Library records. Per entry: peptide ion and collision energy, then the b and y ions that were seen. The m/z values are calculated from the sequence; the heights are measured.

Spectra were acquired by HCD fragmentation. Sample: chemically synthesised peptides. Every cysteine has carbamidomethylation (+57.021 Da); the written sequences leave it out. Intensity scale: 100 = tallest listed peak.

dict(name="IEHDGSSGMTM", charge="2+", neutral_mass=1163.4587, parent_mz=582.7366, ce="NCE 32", mz_array=[150.058, 243.134, 251.106, 380.193, 382.146, 495.220, 508.211, 526.195, 552.241, 639.273, 670.253, 726.305, 783.327, 914.367, 1015.415], intensity_array=[81, 6, 100, 15, 5, 15, 14, 2, 9, 14, 5, 6, 82, 75, 15], ion=["y1", "b2", "y2", "b3", "y3", "b4", "b10^2+", "y10^2+", "b5", "b6", "y7", "b7", "b8", "b9", "b10"])

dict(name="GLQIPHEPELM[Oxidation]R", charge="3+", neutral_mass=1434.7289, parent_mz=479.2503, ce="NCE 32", mz_array=[171.113, 175.119, 299.171, 322.154, 331.171, 435.238, 464.221, 512.748, 564.281, 569.290, 633.319, 661.334, 790.376, 927.435, 1024.488], intensity_array=[49, 11, 20, 2, 8, 6, 42, 100, 2, 8, 3, 64, 26, 7, 18], ion=["b2", "y1", "b3", "y2", "y5^2+", "y3", "y7^2+", "y8^2+", "y4", "y9^2+", "y10^2+", "y5", "y6", "y7", "y8"])

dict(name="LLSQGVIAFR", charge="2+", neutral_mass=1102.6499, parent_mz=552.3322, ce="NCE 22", mz_array=[175.119, 227.175, 314.207, 322.187, 393.224, 395.732, 439.248, 442.266, 495.790, 499.287, 506.309, 598.356, 605.377, 662.398, 711.440, 782.477, 790.457, 877.489, 990.573], intensity_array=[4, 55, 10, 7, 14, 4, 39, 6, 10, 3, 24, 6, 9, 45, 3, 2, 15, 100, 7], ion=["y1", "b2", "b3", "y2", "y3", "y7^2+", "y8^2+", "b4", "y9^2+", "b5", "y4", "b6", "y5", "y6", "b7", "b8", "y7", "y8", "y9"])